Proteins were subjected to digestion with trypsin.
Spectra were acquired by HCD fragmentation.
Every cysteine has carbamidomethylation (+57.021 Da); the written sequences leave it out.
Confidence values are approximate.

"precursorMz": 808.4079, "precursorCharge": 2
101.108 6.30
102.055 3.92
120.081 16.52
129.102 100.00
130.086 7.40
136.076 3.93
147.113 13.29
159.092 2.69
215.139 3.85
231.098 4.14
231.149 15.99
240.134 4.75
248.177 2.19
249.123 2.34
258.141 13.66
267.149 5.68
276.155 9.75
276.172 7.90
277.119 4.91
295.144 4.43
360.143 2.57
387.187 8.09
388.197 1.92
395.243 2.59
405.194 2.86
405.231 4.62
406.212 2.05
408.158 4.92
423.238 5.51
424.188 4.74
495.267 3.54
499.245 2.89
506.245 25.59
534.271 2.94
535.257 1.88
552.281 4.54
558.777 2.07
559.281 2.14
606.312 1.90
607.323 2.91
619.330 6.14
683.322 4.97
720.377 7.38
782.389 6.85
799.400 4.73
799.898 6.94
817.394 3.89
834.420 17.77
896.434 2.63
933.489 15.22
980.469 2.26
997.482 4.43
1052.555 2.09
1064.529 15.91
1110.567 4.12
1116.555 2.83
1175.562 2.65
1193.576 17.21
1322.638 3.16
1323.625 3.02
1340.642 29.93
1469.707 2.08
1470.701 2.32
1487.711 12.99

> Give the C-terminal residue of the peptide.
Lysine (K).

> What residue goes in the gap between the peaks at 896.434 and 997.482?
The spacing of 101.048 matches threonine (T), whose residue mass is 101.048.

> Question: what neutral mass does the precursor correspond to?
1614.801 Da; that is (m/z − 1.00728) times 2.

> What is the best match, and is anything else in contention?
KFFEMVNTITEEK
Estimated probability: 99%

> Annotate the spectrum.
147.113  y1
276.155  y2
405.194  y3
506.245  y4
619.330  y5
720.377  y6
834.420  y7
933.489  y8
1064.529  y9
1193.576  y10
1487.711  y12
276.172  b2
423.238  b3
552.281  b4
683.322  b5
782.389  b6
896.434  b7
997.482  b8
499.245  b8^2
1110.567  b9
606.312  b10^2
1469.707  b12
129.102  y1-H2O
130.086  y1-NH3
258.141  y2-H2O
387.187  y3-H2O
817.394  y7-NH3
1175.562  y10-H2O
405.231  b3-H2O
406.212  b3-NH3
534.271  b4-H2O
535.257  b4-NH3
1322.638  b11-H2O
1323.625  b11-NH3
101.108  a1
248.177  a2
395.243  a3
799.400  precursor-H2O^2
799.898  precursor-NH3^2
215.139  internal TI
231.098  internal TE
249.123  internal FE-CO
267.149  internal FF-CO
277.119  internal FE
295.144  internal FF
360.143  internal TEE
408.158  internal FEM
424.188  internal FFE
102.055  imm. E
120.081  imm. F
1470.701  b12 M+1

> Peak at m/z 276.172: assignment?
m/z 276.172: b2, the first 2 residues (KF), charge 1+.

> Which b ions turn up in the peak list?
b2, b3, b4, b5, b6, b7, b8, b9, b10 and b12.

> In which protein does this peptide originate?
Mitogen-activated protein kinase kinase kinase 5 (MAP3K5, Q99683), residues 645 to 657.